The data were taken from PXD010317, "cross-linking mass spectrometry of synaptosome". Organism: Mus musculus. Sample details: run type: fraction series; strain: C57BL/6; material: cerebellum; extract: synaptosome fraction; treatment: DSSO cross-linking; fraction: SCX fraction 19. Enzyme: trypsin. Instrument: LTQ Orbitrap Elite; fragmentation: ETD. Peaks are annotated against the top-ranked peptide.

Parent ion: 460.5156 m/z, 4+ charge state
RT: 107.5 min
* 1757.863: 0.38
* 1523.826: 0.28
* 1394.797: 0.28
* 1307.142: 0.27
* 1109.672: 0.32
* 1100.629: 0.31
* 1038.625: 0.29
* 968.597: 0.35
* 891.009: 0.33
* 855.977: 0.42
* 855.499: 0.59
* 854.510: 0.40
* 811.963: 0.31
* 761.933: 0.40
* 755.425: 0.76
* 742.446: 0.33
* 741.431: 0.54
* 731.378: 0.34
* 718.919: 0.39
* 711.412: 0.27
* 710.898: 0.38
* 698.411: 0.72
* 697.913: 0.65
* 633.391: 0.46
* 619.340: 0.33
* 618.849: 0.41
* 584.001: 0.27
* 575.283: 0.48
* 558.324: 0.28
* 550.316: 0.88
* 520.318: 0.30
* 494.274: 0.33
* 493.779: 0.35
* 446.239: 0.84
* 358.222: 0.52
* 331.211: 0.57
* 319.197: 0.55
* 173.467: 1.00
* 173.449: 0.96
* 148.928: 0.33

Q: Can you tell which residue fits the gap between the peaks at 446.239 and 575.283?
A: Taking the difference yields 129.044, in agreement with glutamate (E), residue mass 129.043.

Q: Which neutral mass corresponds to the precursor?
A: It comes to 1838.033 Da, via (m/z − 1.00728) × 4.

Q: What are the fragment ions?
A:
z10 2+	550.316
z4	446.239
c14 2+	755.425
c13 2+ isotope	698.411
c13 2+	697.913
z3	331.211
c3	319.197
c7	741.431
z5	575.283
c12 2+	633.391
z11 2+	618.849
c8	854.510
z13 2+	710.898
z9 2+	493.779
z6	731.378
c11	1109.672
z10+H	1100.629
c15 2+	811.963
c10	1038.625
c13	1394.797

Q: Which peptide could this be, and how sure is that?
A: TTVTLAHLLAAREDLSK, almost certain

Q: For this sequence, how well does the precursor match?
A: Error +3.9 ppm vs. calculated m/z 460.5138.

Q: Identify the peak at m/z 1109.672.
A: m/z 1109.672 = c11; the first 11 residues (TTVTLAHLLAA), charge 1+.

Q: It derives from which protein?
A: Protein FAM98B (Fam98b, Q80VD1), residues 264 to 280.